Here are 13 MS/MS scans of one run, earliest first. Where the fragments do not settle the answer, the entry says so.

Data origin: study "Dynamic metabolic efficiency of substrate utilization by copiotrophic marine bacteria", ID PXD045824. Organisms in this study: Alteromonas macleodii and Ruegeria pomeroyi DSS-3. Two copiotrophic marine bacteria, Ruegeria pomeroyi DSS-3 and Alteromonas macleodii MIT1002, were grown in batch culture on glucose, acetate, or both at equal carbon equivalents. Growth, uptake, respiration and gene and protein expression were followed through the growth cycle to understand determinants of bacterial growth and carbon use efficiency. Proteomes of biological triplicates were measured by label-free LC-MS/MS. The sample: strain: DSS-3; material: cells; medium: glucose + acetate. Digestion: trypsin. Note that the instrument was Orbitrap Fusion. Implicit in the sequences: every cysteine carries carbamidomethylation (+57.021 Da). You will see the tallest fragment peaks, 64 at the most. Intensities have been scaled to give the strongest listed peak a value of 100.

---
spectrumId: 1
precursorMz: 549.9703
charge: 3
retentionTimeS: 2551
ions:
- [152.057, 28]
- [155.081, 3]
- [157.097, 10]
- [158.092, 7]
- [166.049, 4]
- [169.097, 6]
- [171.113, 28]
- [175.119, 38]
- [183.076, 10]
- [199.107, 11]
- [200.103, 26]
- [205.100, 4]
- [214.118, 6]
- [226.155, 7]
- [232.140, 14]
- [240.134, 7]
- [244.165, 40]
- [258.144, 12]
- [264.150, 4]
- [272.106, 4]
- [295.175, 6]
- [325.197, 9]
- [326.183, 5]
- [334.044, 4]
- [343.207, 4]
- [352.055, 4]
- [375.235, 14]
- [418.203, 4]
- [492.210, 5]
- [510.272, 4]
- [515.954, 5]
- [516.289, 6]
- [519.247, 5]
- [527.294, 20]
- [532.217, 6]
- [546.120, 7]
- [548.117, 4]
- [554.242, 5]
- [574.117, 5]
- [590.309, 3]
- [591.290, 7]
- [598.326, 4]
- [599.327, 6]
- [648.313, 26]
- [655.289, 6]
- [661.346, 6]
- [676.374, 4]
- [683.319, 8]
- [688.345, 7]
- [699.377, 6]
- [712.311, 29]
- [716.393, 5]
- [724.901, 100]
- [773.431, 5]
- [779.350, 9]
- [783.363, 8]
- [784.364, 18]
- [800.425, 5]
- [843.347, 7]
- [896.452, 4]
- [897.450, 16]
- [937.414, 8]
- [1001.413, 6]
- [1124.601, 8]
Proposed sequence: TPPARPQVTTAPSPAR via the M+1 peak
How sure: near certain, 99%
Monoisotopic mass: 1645.8900 Da; Explained intensity: 40%; Species: Ruegeria pomeroyi
Identified fragments: 175.12 -> y_1, 343.21 -> y_3, 527.29 -> y_5, 264.15 -> y_5++, 598.33 -> y_6, 699.38 -> y_7, 800.43 -> y_8, 1124.60 -> y_11, 676.37 -> y_13++, 724.90 -> y_14++, 773.43 -> y_15++, 515.95 -> y_15+++, 199.11 -> b_2, 158.09 -> y_1-NH3, 325.20 -> y_3-H2O, 326.18 -> y_3-NH3, 510.27 -> y_5-NH3, 716.39 -> y_14-NH3++, 516.29 -> b_10-H2O++, 171.11 -> a_2, 599.33 -> y_6 isotope

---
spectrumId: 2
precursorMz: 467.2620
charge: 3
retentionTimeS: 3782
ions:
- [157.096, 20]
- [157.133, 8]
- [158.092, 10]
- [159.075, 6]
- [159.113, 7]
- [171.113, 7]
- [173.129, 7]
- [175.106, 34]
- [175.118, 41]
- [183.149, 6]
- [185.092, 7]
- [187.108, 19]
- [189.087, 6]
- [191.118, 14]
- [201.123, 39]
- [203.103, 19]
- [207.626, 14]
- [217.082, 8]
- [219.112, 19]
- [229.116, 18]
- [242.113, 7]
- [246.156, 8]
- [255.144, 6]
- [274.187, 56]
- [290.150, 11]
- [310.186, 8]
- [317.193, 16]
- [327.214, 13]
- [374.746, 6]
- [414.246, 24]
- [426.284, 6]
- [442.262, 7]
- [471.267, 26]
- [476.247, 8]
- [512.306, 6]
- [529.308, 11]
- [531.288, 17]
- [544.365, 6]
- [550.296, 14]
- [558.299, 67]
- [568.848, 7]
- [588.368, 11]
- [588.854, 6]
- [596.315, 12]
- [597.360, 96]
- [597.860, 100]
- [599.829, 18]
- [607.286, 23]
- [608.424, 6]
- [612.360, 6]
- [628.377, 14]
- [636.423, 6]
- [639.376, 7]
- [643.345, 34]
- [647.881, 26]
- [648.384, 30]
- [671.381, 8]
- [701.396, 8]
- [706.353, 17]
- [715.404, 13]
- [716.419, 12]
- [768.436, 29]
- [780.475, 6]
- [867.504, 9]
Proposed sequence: ISVSENRVEIPR via the M+1 peak
How sure: very likely, 85%
Monoisotopic mass: 1397.7627 Da; Explained intensity: 16%; Species: Ruegeria pomeroyi
Identified fragments: 175.12 -> y_1, 442.26 -> y_7++, 550.30 -> y_9++, 599.83 -> y_10++, 643.35 -> y_11++, 201.12 -> b_2, 158.09 -> y_1-NH3, 255.14 -> y_2-NH3, 173.13 -> a_2

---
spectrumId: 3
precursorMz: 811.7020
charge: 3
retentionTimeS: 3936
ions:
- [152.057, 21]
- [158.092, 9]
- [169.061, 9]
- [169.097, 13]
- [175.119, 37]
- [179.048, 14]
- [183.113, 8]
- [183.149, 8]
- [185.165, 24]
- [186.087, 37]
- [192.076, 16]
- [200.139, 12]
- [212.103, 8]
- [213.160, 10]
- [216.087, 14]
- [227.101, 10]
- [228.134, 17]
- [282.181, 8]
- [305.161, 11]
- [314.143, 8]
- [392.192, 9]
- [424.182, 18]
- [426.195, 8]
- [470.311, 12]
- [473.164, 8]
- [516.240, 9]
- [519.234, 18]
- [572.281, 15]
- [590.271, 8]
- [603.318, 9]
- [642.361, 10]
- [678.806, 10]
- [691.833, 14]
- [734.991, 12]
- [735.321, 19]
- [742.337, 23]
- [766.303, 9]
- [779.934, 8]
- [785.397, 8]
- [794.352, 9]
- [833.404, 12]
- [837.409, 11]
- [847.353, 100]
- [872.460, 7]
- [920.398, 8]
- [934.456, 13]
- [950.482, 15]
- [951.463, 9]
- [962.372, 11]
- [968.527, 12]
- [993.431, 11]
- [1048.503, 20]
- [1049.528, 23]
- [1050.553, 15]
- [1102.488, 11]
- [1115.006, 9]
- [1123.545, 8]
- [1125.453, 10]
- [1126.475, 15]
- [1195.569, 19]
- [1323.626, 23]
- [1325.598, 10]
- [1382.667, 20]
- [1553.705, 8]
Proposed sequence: INPEHSEGEIAKYDPCAPCSR via the M+3 peak
How sure: very likely, 90%
Monoisotopic mass: 2429.0740 Da; Explained intensity: 31%; Species: Ruegeria pomeroyi
Identified fragments: 175.12 -> y_1, 519.23 -> y_4, 590.27 -> y_5, 847.35 -> y_7, 424.18 -> y_7++, 962.37 -> y_8, 1125.45 -> y_9, 920.40 -> y_16++, 734.99 -> y_19+++, 228.13 -> b_2, 993.43 -> b_9, 158.09 -> y_1-NH3, 200.14 -> a_2, 735.32 -> y_19+++ isotope

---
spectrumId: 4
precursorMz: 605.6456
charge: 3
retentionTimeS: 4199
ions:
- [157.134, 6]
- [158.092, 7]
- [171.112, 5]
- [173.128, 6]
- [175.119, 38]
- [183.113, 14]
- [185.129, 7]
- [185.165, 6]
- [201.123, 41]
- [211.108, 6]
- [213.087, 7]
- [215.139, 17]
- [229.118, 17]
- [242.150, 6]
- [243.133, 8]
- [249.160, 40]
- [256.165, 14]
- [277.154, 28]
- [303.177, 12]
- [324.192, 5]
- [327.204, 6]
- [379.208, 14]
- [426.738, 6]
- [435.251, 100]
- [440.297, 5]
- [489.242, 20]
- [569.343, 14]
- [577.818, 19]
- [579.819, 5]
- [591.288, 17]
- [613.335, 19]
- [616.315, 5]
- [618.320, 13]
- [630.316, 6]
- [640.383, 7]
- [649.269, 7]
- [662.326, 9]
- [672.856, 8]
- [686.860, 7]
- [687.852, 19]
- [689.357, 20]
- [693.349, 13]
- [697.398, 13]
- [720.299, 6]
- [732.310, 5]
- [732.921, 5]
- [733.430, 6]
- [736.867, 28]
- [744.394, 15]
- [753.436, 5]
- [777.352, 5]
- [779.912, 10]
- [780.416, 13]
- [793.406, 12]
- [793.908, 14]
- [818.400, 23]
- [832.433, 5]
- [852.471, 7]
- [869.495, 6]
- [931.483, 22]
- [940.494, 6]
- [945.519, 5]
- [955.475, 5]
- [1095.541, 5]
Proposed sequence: EVLSCAGIDPNERVVR via the M+1 peak
How sure: very likely, 90%
Monoisotopic mass: 1812.9152 Da; Explained intensity: 41%; Species: Ruegeria pomeroyi
Identified fragments: 175.12 -> y_1, 869.50 -> y_7, 435.25 -> y_7++, 577.82 -> y_10++, 613.34 -> y_11++, 693.35 -> y_12++, 736.87 -> y_13++, 793.41 -> y_14++, 229.12 -> b_2, 158.09 -> y_1-NH3, 640.38 -> y_5-H2O, 852.47 -> y_7-NH3, 426.74 -> y_7-NH3++, 211.11 -> b_2-H2O, 324.19 -> b_3-H2O, 201.12 -> a_2, 242.15 -> internal AGI, 793.91 -> y_14++ isotope

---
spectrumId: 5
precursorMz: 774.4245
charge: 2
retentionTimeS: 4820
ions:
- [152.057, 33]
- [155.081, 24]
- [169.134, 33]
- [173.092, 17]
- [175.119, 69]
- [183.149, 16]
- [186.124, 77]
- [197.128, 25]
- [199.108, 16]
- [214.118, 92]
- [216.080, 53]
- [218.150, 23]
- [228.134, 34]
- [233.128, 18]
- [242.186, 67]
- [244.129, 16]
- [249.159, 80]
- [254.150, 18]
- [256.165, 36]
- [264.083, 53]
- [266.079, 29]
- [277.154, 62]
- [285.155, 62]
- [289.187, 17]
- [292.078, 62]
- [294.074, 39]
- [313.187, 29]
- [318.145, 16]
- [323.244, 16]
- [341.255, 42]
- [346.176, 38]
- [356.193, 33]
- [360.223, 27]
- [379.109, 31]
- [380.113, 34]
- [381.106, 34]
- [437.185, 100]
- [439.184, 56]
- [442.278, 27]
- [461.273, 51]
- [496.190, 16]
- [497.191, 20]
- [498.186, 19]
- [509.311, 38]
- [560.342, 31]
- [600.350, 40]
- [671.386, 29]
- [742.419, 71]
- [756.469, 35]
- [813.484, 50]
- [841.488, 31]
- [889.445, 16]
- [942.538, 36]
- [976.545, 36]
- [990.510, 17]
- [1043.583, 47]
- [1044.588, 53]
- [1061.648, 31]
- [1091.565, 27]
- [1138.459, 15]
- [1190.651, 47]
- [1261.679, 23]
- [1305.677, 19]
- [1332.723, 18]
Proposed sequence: NVAAFTTVAAGTPVAR via the M+2 peak
How sure: near certain, 99%
Monoisotopic mass: 1544.8311 Da; Explained intensity: 32%; Species: Ruegeria pomeroyi
Identified fragments: 175.12 -> y_1, 442.28 -> y_4, 600.35 -> y_6, 671.39 -> y_7, 742.42 -> y_8, 841.49 -> y_9, 942.54 -> y_10, 1043.58 -> y_11, 1190.65 -> y_12, 1261.68 -> y_13, 1332.72 -> y_14, 214.12 -> b_2, 285.16 -> b_3, 356.19 -> b_4, 186.12 -> a_2, 1044.59 -> y_11 isotope

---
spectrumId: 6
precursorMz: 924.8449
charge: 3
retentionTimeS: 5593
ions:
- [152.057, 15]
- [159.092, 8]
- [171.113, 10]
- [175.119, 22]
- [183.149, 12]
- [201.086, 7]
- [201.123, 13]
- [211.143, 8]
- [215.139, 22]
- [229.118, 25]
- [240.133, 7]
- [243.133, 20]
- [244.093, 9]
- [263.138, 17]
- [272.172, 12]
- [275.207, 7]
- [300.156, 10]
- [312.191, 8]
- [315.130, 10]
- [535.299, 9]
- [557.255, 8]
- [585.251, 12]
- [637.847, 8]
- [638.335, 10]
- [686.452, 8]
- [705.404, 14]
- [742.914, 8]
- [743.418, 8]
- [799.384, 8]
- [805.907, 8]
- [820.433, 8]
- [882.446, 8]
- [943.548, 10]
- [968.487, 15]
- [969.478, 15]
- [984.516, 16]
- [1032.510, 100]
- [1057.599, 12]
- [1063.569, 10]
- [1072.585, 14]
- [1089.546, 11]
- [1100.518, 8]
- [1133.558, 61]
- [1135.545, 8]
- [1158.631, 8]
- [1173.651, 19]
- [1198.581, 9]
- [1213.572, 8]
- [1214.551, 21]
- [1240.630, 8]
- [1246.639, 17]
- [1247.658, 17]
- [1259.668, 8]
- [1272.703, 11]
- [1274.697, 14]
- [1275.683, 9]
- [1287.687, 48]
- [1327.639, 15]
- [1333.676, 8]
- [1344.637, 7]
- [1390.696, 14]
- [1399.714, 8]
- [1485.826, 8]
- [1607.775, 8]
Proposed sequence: VELSYRPVITEPLTTEEQGGIALKK via the M+1 peak
How sure: very likely, 90%
Monoisotopic mass: 2770.5117 Da; Explained intensity: 25%; Species: Ruegeria pomeroyi
Identified fragments: 275.21 -> y_2, 686.45 -> y_7, 943.55 -> y_9, 1072.59 -> y_10, 1173.65 -> y_11, 1274.70 -> y_12, 637.85 -> y_12++, 742.91 -> y_14++, 229.12 -> b_2, 1057.60 -> b_9, 1158.63 -> b_10, 1287.69 -> b_11, 1240.63 -> b_23-NH3++, 201.12 -> a_2, 312.19 -> internal PLT, 315.13 -> internal EQG, 743.42 -> y_14++ isotope

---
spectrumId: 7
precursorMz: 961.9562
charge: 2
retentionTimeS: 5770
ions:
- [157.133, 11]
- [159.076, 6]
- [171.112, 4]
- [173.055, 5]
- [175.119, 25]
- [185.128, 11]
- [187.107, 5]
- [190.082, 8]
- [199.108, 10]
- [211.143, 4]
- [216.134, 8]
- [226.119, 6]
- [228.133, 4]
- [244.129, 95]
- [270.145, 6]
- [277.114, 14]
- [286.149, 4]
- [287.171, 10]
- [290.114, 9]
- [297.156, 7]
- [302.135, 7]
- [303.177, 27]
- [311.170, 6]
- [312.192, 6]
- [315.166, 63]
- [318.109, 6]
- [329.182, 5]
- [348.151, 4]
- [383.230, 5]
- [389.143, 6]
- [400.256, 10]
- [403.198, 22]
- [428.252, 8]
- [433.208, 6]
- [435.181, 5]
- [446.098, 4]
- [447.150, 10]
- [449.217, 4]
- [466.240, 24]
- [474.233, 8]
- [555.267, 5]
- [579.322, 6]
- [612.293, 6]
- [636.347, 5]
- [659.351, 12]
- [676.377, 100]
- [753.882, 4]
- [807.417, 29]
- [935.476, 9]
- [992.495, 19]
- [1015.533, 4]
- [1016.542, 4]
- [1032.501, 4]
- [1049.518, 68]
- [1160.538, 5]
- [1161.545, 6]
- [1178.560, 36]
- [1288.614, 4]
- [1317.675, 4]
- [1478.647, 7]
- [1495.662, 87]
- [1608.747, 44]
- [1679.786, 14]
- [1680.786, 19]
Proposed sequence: SGVAIN(-17.03)GYEGGQMPLYQR
How sure: likely, 70%
Identified fragments: 175.12 -> y_1, 303.18 -> y_2, 466.24 -> y_3, 579.32 -> y_4, 676.38 -> y_5, 807.42 -> y_6, 935.48 -> y_7, 992.50 -> y_8, 1049.52 -> y_9, 1178.56 -> y_10, 1495.66 -> y_13, 1608.75 -> y_14, 1679.79 -> y_15, 244.13 -> b_3, 315.17 -> b_4, 428.25 -> b_5, 286.15 -> y_2-NH3, 449.22 -> y_3-NH3, 659.35 -> y_5-NH3, 1032.50 -> y_9-NH3, 1478.65 -> y_13-NH3, 226.12 -> b_3-H2O, 297.16 -> b_4-H2O, 216.13 -> a_3, 287.17 -> a_4, 400.26 -> a_5, 157.13 -> internal AI-CO, 171.11 -> internal VA, 185.13 -> internal AI, 211.14 -> internal PL, 228.13 -> internal GVA, 318.11 -> internal N(-17.03)GY, 447.15 -> internal N(-17.03)GYE, 1680.79 -> y_15 isotope

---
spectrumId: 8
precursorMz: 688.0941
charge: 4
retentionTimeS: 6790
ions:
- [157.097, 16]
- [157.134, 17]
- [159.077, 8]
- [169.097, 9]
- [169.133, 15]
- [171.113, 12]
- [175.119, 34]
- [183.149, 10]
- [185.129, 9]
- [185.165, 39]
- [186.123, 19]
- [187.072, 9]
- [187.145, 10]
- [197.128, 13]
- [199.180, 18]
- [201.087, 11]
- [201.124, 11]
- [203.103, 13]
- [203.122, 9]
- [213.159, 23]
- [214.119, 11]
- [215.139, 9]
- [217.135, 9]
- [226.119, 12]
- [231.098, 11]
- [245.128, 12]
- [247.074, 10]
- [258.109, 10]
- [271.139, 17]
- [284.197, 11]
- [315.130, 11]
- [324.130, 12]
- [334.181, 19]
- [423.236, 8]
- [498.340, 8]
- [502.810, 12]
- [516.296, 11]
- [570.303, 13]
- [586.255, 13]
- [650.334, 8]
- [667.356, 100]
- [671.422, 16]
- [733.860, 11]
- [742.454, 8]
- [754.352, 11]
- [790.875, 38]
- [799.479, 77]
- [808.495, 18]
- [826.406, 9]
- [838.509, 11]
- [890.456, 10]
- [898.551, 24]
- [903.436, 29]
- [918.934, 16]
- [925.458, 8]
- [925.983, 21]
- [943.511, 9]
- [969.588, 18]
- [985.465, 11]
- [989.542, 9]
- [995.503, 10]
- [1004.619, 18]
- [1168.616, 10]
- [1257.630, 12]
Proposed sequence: AADGRDPAVAAYVHADPQYLPFFTR via the M+1 peak
How sure: near certain, 99%
Monoisotopic mass: 2747.3456 Da; Explained intensity: 34%; Species: Ruegeria pomeroyi
Identified fragments: 175.12 -> y_1, 423.24 -> y_3, 570.30 -> y_4, 667.36 -> y_5, 334.18 -> y_5++, 943.51 -> y_7, 1168.62 -> y_9, 258.11 -> b_3, 315.13 -> b_4, 586.26 -> b_6, 754.35 -> b_8, 995.50 -> b_11, 1257.63 -> b_13, 790.88 -> b_16++, 903.44 -> b_18++, 650.33 -> y_5-NH3, 324.13 -> internal HAD

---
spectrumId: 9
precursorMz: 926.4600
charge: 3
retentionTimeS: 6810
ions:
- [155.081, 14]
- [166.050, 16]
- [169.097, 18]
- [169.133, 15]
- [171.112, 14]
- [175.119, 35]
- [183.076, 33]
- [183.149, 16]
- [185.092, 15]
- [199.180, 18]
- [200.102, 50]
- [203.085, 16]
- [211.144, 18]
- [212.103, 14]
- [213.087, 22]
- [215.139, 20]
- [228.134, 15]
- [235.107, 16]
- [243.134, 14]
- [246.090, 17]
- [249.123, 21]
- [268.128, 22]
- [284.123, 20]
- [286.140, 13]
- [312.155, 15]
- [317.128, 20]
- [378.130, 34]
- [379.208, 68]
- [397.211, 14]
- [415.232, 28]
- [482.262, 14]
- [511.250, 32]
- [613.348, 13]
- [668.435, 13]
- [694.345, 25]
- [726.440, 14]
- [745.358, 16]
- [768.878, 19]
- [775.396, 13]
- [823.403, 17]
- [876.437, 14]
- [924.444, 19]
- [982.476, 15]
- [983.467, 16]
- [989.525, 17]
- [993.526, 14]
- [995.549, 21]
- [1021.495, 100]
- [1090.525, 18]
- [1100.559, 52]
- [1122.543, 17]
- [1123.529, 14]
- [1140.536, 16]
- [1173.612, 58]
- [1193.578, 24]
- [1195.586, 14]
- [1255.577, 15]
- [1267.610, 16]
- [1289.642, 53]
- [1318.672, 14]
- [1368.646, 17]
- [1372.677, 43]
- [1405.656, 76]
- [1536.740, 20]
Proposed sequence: AQPSTLTLIGGPVDPDATPTEVTDFGR + a sodium ion in place of a proton (+21.982 Da) (site open)
How sure: toss-up, 40%
Identified fragments: 175.12 -> y_1, 379.21 -> y_3, 694.35 -> y_6, 823.40 -> y_7, 924.44 -> y_8, 1021.50 -> y_9, 511.25 -> y_9++, 1122.54 -> y_10, 1193.58 -> y_11, 1405.66 -> y_13, 983.47 -> y_19++, 1090.53 -> y_21++, 1289.64 -> y_25++, 200.10 -> b_2, 183.08 -> b_2-NH3, 212.10 -> internal GGP, 228.13 -> internal IGG, 268.13 -> internal PST-H2O, 284.12 -> internal PDA, 286.14 -> internal PST

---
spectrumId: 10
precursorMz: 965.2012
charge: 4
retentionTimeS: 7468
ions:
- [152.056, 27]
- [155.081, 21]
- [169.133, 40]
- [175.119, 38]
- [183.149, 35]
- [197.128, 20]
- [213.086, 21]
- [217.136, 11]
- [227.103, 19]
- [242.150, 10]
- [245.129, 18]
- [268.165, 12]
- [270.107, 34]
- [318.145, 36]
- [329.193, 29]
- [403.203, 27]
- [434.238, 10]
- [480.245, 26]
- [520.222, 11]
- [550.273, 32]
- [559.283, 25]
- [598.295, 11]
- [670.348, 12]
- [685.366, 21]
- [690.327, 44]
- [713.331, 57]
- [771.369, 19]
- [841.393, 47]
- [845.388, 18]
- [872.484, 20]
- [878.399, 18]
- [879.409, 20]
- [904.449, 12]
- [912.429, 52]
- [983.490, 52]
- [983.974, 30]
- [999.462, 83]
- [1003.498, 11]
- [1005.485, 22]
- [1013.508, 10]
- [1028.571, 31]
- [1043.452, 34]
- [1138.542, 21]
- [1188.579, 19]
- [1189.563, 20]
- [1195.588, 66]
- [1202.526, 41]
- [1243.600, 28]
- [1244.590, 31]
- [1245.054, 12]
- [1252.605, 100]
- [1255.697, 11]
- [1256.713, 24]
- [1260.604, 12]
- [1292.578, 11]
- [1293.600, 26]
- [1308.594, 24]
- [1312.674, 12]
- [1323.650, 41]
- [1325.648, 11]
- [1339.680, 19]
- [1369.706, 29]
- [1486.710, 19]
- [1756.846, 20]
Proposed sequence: AVGPYAMPFASEAIEGDNAPIGPDYAGPVSAQYFNNR via the M+1 peak
How sure: likely, 70%
Could also be: AVGPYAMPFASEAIEGDN(+0.98)APIGPDYAGPVSAQYFNNR [long shot, 20%]
Deamidation and a 13C precursor both add about 1 Da.
Species: Ruegeria pomeroyi
Identified fragments for the first candidate: 175.12 -> y_1, 403.20 -> y_3, 550.27 -> y_4, 713.33 -> y_5, 841.39 -> y_6, 912.43 -> y_7, 999.46 -> y_8, 1195.59 -> y_10, 598.30 -> y_10++, 1252.61 -> y_11, 1323.65 -> y_12, 1486.71 -> y_13, 878.40 -> y_16++, 983.49 -> y_18++, 559.28 -> b_6, 690.33 -> b_7, 1005.49 -> b_10, 1292.58 -> b_13, 155.08 -> internal GP, 169.13 -> internal PV-CO, 197.13 -> internal PV, 213.09 -> internal PD, 245.13 -> internal PF, 268.17 -> internal PIG, 270.11 -> internal GPD, 318.15 -> internal GPY, 480.25 -> internal PIGPD

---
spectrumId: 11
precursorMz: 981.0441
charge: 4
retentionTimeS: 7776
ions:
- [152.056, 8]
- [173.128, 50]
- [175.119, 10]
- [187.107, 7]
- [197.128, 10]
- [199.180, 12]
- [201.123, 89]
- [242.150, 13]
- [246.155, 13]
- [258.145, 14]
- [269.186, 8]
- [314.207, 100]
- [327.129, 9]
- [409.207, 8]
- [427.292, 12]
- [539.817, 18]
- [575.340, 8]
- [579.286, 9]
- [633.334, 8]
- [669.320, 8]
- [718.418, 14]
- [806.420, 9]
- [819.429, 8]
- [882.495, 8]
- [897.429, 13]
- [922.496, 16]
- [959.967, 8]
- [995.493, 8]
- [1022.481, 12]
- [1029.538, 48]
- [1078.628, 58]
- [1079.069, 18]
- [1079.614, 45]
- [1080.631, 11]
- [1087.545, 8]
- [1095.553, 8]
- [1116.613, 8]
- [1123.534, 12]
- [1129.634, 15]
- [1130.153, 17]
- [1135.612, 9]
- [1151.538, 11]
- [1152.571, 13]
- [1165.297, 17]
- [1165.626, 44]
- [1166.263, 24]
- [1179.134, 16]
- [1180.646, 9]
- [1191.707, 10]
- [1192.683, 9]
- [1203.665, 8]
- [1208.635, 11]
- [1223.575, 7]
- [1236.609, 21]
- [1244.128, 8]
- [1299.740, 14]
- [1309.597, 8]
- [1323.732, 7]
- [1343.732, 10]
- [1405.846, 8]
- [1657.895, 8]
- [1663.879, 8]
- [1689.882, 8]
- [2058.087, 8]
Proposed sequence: TVLIPAENEKDLPEIPDNVKEGLTIIPVAHVSEVLK via the M+1 peak
How sure: long shot, 35%
Could also be: TVLIPAEN(+0.98)EKDLPEIPDNVKEGLTIIPVAHVSEVLK [long shot, 20%]; TVLIPAENEKDLPEIPDN(+0.98)VKEGLTIIPVAHVSEVLK [long shot, 5%]
Identified fragments for the first candidate: 575.34 -> y_5, 882.50 -> y_8, 1078.63 -> y_10, 539.82 -> y_10++, 1191.71 -> y_11, 1405.85 -> y_13, 1129.63 -> y_21++, 1165.30 -> y_32+++, 201.12 -> b_2, 314.21 -> b_3, 427.29 -> b_4, 1323.73 -> b_12, 173.13 -> a_2, 327.13 -> internal PDN, 669.32 -> internal PAENEK, 1165.63 -> y_32+++ isotope

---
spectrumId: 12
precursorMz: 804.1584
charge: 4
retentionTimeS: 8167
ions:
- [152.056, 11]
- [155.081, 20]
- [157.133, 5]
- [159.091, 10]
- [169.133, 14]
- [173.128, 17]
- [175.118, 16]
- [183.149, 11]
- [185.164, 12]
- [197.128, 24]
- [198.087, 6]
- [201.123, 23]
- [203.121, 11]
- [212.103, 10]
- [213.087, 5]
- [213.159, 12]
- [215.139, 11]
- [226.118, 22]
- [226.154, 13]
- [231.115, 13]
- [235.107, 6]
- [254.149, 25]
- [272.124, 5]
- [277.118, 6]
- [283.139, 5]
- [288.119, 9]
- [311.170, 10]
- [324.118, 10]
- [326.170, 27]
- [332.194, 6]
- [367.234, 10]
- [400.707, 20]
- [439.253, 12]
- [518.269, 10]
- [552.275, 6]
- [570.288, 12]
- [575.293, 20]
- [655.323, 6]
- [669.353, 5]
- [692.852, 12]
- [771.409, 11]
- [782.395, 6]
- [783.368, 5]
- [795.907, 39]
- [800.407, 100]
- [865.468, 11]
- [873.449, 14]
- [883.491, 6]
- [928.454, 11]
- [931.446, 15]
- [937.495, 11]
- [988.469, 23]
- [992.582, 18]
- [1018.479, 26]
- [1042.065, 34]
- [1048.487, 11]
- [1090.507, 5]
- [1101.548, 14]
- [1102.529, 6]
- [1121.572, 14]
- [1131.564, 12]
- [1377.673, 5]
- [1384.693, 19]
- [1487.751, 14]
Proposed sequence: VTSAAGTVTLPVEITDAMAPGVLSMPQGWGQK via the M+1 peak
How sure: very likely, 90%
Monoisotopic mass: 3211.6257 Da; Explained intensity: 48%; Species: Ruegeria pomeroyi
Identified fragments: 332.19 -> y_3, 518.27 -> y_4, 575.29 -> y_5, 800.41 -> y_7, 400.71 -> y_7++, 931.45 -> y_8, 1018.48 -> y_9, 1131.56 -> y_10, 1384.69 -> y_13, 692.85 -> y_13++, 201.12 -> b_2, 783.37 -> y_7-NH3, 928.45 -> y_18-H2O++, 570.29 -> b_7-H2O, 669.35 -> b_8-H2O, 883.49 -> b_10-H2O, 173.13 -> a_2, 226.12 -> internal APG, 254.15 -> internal PGV, 283.14 -> internal PQG, 288.12 -> internal TDA, 326.17 -> internal PVE, 367.23 -> internal PGVL, 439.25 -> internal LPVE, 159.09 -> imm(W)

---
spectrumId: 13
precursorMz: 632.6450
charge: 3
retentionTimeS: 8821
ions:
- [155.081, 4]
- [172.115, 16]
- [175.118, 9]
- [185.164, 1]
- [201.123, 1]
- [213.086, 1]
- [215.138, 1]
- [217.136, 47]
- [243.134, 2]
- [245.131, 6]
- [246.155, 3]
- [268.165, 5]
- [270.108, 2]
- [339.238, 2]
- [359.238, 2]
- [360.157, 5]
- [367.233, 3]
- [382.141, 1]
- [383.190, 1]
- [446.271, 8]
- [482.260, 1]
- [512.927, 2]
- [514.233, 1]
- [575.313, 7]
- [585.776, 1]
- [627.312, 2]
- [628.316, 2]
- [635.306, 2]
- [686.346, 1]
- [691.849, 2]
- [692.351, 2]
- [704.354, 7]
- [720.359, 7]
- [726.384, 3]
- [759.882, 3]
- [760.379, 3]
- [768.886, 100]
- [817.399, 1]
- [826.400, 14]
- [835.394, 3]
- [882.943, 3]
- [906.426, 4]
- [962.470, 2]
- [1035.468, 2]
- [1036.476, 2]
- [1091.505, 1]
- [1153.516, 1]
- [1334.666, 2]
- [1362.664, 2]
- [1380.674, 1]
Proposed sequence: MIDPGLVIEAMEESLAR with a sodium ion in place of a proton (+21.982 Da); the site is not settled
How sure: very likely, 90%
Species: Ruegeria pomeroyi
Identified fragments: 175.12 -> y_1, 246.16 -> y_2, 359.24 -> y_3, 446.27 -> y_4, 575.31 -> y_5, 704.35 -> y_6, 835.39 -> y_7, 906.43 -> y_8, 585.78 -> y_10++, 635.31 -> y_11++, 691.85 -> y_12++, 720.36 -> y_13++, 768.89 -> y_14++, 512.93 -> y_14+++, 826.40 -> y_15++, 882.94 -> y_16++, 245.13 -> b_2, 360.16 -> b_3, 514.23 -> b_5, 627.31 -> b_6, 726.38 -> b_7, 686.35 -> y_6-H2O, 1153.52 -> y_10-NH3, 759.88 -> y_14-H2O++, 760.38 -> y_14-NH3++, 217.14 -> a_2, 155.08 -> internal PG, 201.12 -> internal SL, 213.09 -> internal DP, 268.17 -> internal PGL, 270.11 -> internal DPG, 367.23 -> internal PGLV, 383.19 -> internal IDPG, 692.35 -> y_12++ isotope